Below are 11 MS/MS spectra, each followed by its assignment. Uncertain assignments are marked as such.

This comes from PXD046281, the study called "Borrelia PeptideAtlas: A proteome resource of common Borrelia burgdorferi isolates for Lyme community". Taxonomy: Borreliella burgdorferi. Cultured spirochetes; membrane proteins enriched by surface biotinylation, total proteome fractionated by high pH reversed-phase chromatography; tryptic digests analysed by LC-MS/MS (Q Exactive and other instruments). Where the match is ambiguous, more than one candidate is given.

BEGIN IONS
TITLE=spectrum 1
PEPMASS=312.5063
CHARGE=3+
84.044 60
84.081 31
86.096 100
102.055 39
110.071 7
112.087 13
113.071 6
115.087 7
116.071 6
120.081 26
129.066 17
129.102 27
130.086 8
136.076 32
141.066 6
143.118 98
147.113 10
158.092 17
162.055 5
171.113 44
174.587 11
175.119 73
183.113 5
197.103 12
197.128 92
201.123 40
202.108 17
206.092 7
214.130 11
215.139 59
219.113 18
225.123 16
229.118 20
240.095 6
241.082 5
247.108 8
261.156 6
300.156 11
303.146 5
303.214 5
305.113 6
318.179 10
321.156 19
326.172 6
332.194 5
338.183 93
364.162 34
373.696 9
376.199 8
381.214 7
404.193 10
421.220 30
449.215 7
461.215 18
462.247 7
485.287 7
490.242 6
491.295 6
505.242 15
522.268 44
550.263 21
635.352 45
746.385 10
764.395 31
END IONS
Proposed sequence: unidentified

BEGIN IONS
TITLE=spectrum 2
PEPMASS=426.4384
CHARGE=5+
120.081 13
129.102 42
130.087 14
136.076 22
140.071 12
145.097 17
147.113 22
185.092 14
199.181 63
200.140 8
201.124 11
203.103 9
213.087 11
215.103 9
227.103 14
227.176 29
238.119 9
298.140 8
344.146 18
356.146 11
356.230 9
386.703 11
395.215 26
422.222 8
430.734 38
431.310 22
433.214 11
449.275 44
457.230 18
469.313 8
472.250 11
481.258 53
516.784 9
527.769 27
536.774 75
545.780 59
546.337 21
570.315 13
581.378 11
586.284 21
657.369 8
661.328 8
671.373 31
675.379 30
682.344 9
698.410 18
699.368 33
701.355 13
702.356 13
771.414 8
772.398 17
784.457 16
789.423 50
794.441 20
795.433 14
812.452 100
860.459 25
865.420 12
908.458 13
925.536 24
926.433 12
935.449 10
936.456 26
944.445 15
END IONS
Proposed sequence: unidentified

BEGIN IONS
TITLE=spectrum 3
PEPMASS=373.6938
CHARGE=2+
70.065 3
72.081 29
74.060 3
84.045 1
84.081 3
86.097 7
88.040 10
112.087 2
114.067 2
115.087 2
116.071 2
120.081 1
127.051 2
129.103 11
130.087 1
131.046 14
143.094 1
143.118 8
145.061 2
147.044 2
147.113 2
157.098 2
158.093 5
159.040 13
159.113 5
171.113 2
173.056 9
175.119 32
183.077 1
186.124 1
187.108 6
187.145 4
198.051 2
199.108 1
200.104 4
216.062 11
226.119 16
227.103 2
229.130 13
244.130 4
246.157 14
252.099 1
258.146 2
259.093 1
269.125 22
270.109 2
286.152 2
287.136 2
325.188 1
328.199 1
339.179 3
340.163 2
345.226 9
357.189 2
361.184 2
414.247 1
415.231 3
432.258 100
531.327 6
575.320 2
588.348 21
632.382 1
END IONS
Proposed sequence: (ac)-DGVSVAR as its M+1 isotope [0.90]
Modified residues: acetylation on the N-terminus | Residues the ladder does not order: none
Peaks accounted for:
m/z 72.08: imm(V)
m/z 88.04: imm(D)
m/z 112.09: imm(R-NH3)
m/z 129.10: int GV-CO
m/z 143.12: int VA-CO
m/z 157.10: int GV
m/z 158.09: y1-NH3+
m/z 159.11: int VS-CO
m/z 171.11: int VA
m/z 175.12: y1+
m/z 187.11: int VS
m/z 226.12: int GVS-H2O
m/z 229.13: y2-NH3+
m/z 244.13: int GVS
m/z 246.16: y2+
m/z 258.15: int SVA
m/z 328.20: y3-NH3+
m/z 345.23: y3+
m/z 414.25: y4-H2O+
m/z 415.23: y4-NH3+
m/z 432.26: y4+
m/z 531.33: y5+
m/z 588.35: y6+

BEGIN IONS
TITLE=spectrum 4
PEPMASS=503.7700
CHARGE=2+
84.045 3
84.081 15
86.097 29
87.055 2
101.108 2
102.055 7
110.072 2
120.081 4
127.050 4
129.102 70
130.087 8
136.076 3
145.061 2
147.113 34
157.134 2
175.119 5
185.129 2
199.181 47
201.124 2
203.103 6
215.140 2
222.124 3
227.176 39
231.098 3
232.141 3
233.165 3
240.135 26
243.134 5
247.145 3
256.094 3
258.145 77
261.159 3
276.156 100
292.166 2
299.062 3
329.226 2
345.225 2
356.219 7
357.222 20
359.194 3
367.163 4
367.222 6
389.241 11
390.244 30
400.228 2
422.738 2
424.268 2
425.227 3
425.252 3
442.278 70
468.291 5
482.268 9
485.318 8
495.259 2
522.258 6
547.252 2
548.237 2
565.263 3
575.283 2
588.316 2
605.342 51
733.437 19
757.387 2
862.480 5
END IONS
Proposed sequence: (ac)-TEKYPIGR as its M+1 isotope [0.90]
Modified residues: acetylation on the N-terminus | Residues the ladder does not order: none
Peaks accounted for:
m/z 84.05: imm(E-H2O)
m/z 84.08: imm(K-NH3)
m/z 86.10: imm(L/I)
m/z 101.11: imm(K)
m/z 102.06: imm(E)
m/z 136.08: imm(Y)
m/z 175.12: y1+
m/z 232.14: y2+
m/z 345.23: y3+
m/z 367.22: y6++
m/z 422.74: y7-H2O++
m/z 424.27: y4-H2O+
m/z 425.25: y4-NH3+
m/z 442.28: y4+
m/z 588.32: y5-NH3+
m/z 605.34: y5+
m/z 733.44: y6+
m/z 862.48: y7+

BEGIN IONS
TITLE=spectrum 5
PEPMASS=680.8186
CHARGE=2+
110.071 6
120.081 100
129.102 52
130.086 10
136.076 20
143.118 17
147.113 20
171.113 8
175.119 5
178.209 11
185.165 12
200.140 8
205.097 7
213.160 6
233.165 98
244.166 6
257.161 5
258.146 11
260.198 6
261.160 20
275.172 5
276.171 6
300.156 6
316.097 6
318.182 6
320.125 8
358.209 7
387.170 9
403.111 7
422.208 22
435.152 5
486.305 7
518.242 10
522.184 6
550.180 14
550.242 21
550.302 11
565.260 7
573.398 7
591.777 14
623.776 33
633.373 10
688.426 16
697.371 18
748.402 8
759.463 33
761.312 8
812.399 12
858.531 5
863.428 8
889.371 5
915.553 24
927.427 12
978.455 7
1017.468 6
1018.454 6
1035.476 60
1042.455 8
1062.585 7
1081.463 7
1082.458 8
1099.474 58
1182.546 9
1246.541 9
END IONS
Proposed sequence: LFGDDDFKM(ox)QK as its M+1 isotope [0.99]
Modified residues: oxidation on M9 | Residues the ladder does not order: none
Peaks accounted for:
m/z 120.08: imm(F)
m/z 129.10: y1-H2O+
m/z 130.09: y1-NH3+
m/z 147.11: y1+
m/z 205.10: int FG
m/z 233.17: a2+
m/z 257.16: y2-H2O+
m/z 258.15: y2-NH3+
m/z 261.16: b2+
m/z 275.17: y2+
m/z 276.17: int FK
m/z 318.18: b3+
m/z 320.13: int FGD
m/z 358.21: y3-CH4SO+
m/z 403.11: int GDDD
m/z 422.21: y3+
m/z 435.15: int FGDD
m/z 486.31: y4-CH4SO+
m/z 518.24: y9-CH4SO++
m/z 550.24: y9++
m/z 550.30: y4+
m/z 591.78: y10-CH4SO++
m/z 623.78: y10++
m/z 633.37: y5-CH4SO+
m/z 697.37: y5+
m/z 748.40: y6-CH4SO+
m/z 812.40: y6+
m/z 863.43: y7-CH4SO+
m/z 927.43: y7+
m/z 978.46: y8-CH4SO+
m/z 1035.48: y9-CH4SO+
m/z 1042.46: y8+
m/z 1081.46: y9-H2O+
m/z 1082.46: y9-NH3+
m/z 1099.47: y9+
m/z 1182.55: y10-CH4SO+
m/z 1246.54: y10+

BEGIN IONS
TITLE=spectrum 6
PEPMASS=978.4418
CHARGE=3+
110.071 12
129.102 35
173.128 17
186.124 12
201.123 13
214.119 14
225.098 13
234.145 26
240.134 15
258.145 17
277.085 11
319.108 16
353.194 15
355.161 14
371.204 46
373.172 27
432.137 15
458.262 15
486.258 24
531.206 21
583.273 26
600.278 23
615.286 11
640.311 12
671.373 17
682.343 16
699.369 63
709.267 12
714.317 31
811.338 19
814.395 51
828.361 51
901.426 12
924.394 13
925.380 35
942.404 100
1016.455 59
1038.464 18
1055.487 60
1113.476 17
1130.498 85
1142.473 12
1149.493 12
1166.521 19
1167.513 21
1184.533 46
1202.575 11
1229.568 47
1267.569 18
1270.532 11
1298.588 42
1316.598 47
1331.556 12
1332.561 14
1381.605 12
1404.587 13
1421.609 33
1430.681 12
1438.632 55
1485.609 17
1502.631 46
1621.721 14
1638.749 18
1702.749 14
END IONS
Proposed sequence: KEDINVDSDNVSIGNM(ox)ELNNNNDHSK as its M+2 isotope [0.99]
Modified residues: oxidation on M16 | Residues the ladder does not order: K1-E2, N5-V6, G14-N15, N22-D23, S25-K26
Peaks accounted for:
m/z 110.07: imm(H)
m/z 129.10: y1-H2O+
m/z 173.13: int SI-CO
m/z 186.12: int NV-CO
m/z 201.12: int SI
m/z 214.12: int NV
m/z 225.10: int HS
m/z 234.15: y2+
m/z 240.13: b2-H2O+
m/z 258.15: b2+
m/z 277.09: int M(ox)E
m/z 319.11: int GNM(ox)
m/z 353.19: y3-H2O+
m/z 355.16: b3-H2O+
m/z 371.20: y3+
m/z 373.17: b3+
m/z 432.14: int DSDN
m/z 458.26: a4+
m/z 486.26: b4+
m/z 583.27: b5-NH3+
m/z 615.29: b11++
m/z 671.37: a6+
m/z 682.34: b6-NH3+
m/z 699.37: b6+
m/z 714.32: y6+
m/z 811.34: y7-NH3+
m/z 814.40: b7+
m/z 828.36: y7+
m/z 901.43: b8+
m/z 924.39: y8-H2O+
m/z 925.38: y8-NH3+
m/z 942.40: y8+
m/z 1016.46: b9+
m/z 1038.46: y9-NH3+
m/z 1055.49: y9+
m/z 1113.48: b10-NH3+
m/z 1130.50: b10+
m/z 1166.52: b21++
m/z 1167.51: y10-NH3+
m/z 1184.53: y10+
m/z 1229.57: b11+
m/z 1267.57: y11-CH4SO+
m/z 1298.59: b12-H2O+
m/z 1316.60: b12+
m/z 1331.56: y11+
m/z 1332.56: y11+ isotope
m/z 1381.61: y12-CH4SO+
m/z 1438.63: y13-CH4SO+
m/z 1485.61: y13-NH3+
m/z 1502.63: y13+
m/z 1638.75: y15-CH4SO+
m/z 1702.75: y15+

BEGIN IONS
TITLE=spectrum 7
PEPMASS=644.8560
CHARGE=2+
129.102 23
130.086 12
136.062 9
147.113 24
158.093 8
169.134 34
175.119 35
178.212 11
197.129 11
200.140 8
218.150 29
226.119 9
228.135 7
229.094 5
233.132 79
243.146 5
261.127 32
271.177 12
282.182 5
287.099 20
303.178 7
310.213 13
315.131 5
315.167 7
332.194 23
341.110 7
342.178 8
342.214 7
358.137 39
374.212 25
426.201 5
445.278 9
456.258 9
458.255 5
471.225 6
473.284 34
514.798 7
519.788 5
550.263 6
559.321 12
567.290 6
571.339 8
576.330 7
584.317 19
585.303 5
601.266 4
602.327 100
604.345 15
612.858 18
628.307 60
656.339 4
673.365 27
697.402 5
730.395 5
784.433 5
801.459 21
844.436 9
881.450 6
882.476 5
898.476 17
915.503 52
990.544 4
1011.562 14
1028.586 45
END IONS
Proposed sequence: M(ox)LLNKNNLNAK [0.99]
Modified residues: oxidation on M1 | Mass error: +0.4 ppm | Residues the ladder does not order: none
Peaks accounted for:
m/z 129.10: y1-H2O+
m/z 130.09: y1-NH3+
m/z 147.11: y1+
m/z 197.13: b2-CH4SO+
m/z 200.14: y2-H2O+
m/z 218.15: y2+
m/z 228.14: int LN
m/z 229.09: int NN
m/z 233.13: a2+
m/z 243.15: int NK
m/z 261.13: b2+
m/z 310.21: b3-CH4SO+
m/z 315.17: y3-NH3+
m/z 332.19: y3+
m/z 342.18: int NNL
m/z 374.21: b3+
m/z 445.28: y4+
m/z 458.26: y8++
m/z 471.23: b4-NH3+
m/z 514.80: y9++
m/z 559.32: y5+
m/z 571.34: y10++
m/z 612.86: prec-CH4SO++
m/z 656.34: y6-NH3+
m/z 673.37: y6+
m/z 730.40: b6+
m/z 784.43: y7-NH3+
m/z 801.46: y7+
m/z 844.44: b7+
m/z 898.48: y8-NH3+
m/z 915.50: y8+
m/z 1011.56: y9-NH3+
m/z 1028.59: y9+

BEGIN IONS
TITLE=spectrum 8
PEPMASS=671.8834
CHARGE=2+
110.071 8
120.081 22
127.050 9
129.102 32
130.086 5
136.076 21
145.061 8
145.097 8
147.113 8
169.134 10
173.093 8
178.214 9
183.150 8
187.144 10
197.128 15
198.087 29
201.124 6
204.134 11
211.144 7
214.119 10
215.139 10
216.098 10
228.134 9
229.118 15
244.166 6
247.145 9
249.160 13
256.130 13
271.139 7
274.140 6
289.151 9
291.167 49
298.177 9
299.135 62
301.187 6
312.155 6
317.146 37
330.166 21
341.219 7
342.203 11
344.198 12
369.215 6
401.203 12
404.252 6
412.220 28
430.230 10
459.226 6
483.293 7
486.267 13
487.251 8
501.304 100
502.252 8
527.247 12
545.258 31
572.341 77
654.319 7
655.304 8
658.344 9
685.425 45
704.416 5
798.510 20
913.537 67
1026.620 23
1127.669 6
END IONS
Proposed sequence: (ac)-TATLDLIAPISGK as its M+1 isotope [0.99]
Modified residues: acetylation on the N-terminus | Residues the ladder does not order: T1-A2
Peaks accounted for:
m/z 129.10: y1-H2O+
m/z 130.09: y1-NH3+
m/z 147.11: y1+
m/z 204.13: y2+
m/z 274.14: y3-NH3+
m/z 291.17: y3+
m/z 298.18: int PIS
m/z 312.16: int TLD-H2O
m/z 330.17: int TLD
m/z 342.20: int LDL
m/z 369.22: int APIS
m/z 401.20: int ATLD
m/z 404.25: y4+
m/z 483.29: y5-H2O+
m/z 501.30: y5+
m/z 572.34: y6+
m/z 685.43: y7+
m/z 798.51: y8+
m/z 913.54: y9+
m/z 1026.62: y10+
m/z 1127.67: y11+

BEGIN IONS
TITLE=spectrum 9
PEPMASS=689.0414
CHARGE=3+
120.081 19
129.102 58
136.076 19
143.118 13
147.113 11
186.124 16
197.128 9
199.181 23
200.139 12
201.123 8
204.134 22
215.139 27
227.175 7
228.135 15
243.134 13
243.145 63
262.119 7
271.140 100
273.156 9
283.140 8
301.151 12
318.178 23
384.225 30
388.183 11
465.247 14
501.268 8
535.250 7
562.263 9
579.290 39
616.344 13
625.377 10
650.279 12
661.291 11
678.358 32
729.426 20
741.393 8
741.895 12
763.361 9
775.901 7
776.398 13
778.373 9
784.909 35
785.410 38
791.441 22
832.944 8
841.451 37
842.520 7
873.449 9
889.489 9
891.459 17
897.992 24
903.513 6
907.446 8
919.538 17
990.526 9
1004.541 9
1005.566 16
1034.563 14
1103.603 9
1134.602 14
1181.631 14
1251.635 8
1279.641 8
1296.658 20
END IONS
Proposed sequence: (ac)-GGIILSGKDFDKLVNFNGK as its M+1 isotope [0.99]
Modified residues: acetylation on the N-terminus | Residues the ladder does not order: G1-I3, G7-K8
Peaks accounted for:
m/z 120.08: imm(F)
m/z 129.10: y1-H2O+
m/z 147.11: y1+
m/z 186.12: y2-H2O+
m/z 204.13: y2+
m/z 273.16: int SGK
m/z 301.15: y3-NH3+
m/z 318.18: y3+
m/z 388.18: int SGKD
m/z 465.25: y4+
m/z 562.26: y5-NH3+
m/z 579.29: y5+
m/z 678.36: y6+
m/z 741.39: y13++
m/z 741.90: y13++ isotope
m/z 775.90: y14-H2O++
m/z 776.40: y14-NH3++
m/z 784.91: y14++
m/z 785.41: y14++ isotope
m/z 791.44: y7+
m/z 832.94: y15-NH3++
m/z 841.45: y15++
m/z 897.99: y16++
m/z 919.54: y8+
m/z 1034.56: y9+
m/z 1181.63: y10+
m/z 1279.64: y11-NH3+
m/z 1296.66: y11+

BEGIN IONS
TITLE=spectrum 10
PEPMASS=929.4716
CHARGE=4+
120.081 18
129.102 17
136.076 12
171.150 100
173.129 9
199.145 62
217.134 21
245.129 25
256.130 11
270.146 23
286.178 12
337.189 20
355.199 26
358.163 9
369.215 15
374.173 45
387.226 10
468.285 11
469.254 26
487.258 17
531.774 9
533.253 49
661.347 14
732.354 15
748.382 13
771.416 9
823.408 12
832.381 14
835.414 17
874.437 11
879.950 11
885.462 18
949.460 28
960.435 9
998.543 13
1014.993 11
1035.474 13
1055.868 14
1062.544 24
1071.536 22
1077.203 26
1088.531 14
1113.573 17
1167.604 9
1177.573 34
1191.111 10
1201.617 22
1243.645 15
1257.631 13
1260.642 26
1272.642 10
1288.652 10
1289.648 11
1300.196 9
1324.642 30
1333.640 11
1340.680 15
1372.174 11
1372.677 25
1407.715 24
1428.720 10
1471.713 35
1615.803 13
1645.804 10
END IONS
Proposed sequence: VVSSLPFELTEDQKISIDEIFFDLNSSKPM(ox)NR [0.99]
Modified residues: oxidation on M30 | Mass error: +2.0 ppm | Residues the ladder does not order: S4-L5, P6-E8, T10-K14, S16-I20, P29-R32
Peaks accounted for:
m/z 120.08: imm(F)
m/z 171.15: a2+
m/z 199.15: b2+
m/z 217.13: int PF-CO
m/z 245.13: int PF
m/z 286.18: b3+
m/z 355.20: b4-H2O+
m/z 358.16: int IDE
m/z 374.17: int PFE
m/z 387.23: int VSSL
m/z 468.29: b5-H2O+
m/z 469.25: y4-CH4SO+
m/z 487.26: int LPFE
m/z 531.77: y9++
m/z 533.25: y4+
m/z 661.35: y5+
m/z 748.38: y6+
m/z 771.42: y7-CH4SO+
m/z 835.41: y7+
m/z 879.95: y30++++
m/z 885.46: y8-CH4SO+
m/z 949.46: y8+
m/z 998.54: y9-CH4SO+
m/z 1014.99: y17++
m/z 1062.54: y9+
m/z 1071.54: y18++
m/z 1077.20: y27+++
m/z 1113.57: y10-CH4SO+
m/z 1177.57: y10+
m/z 1191.11: y20-NH3++
m/z 1260.64: y11-CH4SO+
m/z 1324.64: y11+
m/z 1372.17: y23++
m/z 1372.68: y23++ isotope
m/z 1407.72: y12-CH4SO+
m/z 1428.72: y24++
m/z 1471.71: y12+

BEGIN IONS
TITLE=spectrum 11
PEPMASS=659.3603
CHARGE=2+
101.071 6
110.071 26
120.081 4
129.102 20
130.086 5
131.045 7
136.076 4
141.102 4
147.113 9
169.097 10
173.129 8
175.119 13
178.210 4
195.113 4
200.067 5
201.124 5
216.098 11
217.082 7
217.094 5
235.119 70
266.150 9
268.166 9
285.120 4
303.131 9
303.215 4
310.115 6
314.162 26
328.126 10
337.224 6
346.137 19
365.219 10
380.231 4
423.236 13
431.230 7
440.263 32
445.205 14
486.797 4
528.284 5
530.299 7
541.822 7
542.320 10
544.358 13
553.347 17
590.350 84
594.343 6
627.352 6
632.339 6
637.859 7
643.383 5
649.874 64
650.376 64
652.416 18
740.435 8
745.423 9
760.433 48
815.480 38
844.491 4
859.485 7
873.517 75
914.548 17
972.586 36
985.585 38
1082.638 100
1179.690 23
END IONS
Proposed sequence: (ac)-SSQ(deam)VLTDQIRK [0.65]; else (ac)-SSQVLTDQIRK as its M+1 isotope [0.25]
Either deamidation, or the instrument picked a heavier isotope.
Peaks accounted for for the first candidate:
m/z 101.07: imm(Q)
m/z 129.10: y1-H2O+
m/z 130.09: y1-NH3+
m/z 147.11: y1+
m/z 217.08: b2+
m/z 303.22: y2+
m/z 486.80: y8++
m/z 544.36: y4+
m/z 760.43: y6+
m/z 873.52: y7+
m/z 972.59: y8+